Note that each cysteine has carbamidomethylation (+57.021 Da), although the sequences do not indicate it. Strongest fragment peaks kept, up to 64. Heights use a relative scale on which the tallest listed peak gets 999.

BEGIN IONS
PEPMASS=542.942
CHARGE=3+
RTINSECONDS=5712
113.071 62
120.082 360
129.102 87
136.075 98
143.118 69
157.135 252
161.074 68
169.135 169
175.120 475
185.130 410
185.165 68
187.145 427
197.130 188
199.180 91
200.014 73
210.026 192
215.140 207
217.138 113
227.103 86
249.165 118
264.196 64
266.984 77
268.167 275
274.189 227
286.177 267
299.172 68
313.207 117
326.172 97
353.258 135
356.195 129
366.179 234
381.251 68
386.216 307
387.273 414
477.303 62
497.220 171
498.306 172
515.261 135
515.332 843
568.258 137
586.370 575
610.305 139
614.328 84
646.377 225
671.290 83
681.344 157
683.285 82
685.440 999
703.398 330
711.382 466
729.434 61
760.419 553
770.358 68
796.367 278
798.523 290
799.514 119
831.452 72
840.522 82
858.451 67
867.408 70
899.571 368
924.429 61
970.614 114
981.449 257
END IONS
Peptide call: LDHMLADAGGMQLVR
Match confidence: very high
PTMs: none
Chemical formula: C68H115N21O21S2
Backbone bonds with an ion: 12 of 14
Neutral mass: 1625.804 Da
Identified fragments: 175.120 (y1) | 274.189 (y2) | 387.273 (y3) | 515.332 (y4) | 646.377 (y5) | 703.398 (y6) | 760.419 (y7) | 831.452 (y8) | 366.179 (b3) | 497.220 (b4) | 610.305 (b5) | 681.344 (b6) | 796.367 (b7) | 867.408 (b8) | 924.429 (b9) | 981.449 (b10) | 498.306 (y4-NH3)

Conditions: Proteins were cut into peptides with trypsin. The mass spectrometer was Q Exactive.